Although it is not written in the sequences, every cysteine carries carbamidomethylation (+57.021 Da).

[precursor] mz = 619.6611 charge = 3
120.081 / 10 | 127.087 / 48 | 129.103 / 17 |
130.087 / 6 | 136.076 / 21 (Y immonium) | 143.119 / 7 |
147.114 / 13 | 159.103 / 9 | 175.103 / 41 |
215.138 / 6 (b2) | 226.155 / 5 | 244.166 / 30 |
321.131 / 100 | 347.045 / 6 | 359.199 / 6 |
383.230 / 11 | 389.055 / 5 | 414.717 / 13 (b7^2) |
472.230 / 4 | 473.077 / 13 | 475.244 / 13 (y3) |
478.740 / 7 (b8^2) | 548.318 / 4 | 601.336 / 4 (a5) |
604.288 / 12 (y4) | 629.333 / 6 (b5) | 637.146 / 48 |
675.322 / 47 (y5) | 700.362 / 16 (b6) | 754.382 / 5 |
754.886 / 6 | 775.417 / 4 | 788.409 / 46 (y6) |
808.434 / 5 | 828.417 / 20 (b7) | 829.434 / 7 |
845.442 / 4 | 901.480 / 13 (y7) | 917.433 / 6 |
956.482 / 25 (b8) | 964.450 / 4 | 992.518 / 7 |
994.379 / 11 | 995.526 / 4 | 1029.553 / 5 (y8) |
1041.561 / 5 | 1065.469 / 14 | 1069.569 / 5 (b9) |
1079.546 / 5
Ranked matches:
1. TLREEAQQLLAEYHR (prob. 0.99)
PTMs: none | Monoisotopic mass: 1855.9541 Da | Precursor error: +4.0 ppm | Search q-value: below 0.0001 | Precursor neutral mass: 1855.961 Da

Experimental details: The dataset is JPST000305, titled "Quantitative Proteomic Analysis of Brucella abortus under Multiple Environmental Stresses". Species: Brucella abortus. The sample: strain: 104-M; material: cells. Proteins were digested with trypsin. Spectrometer: Q Exactive.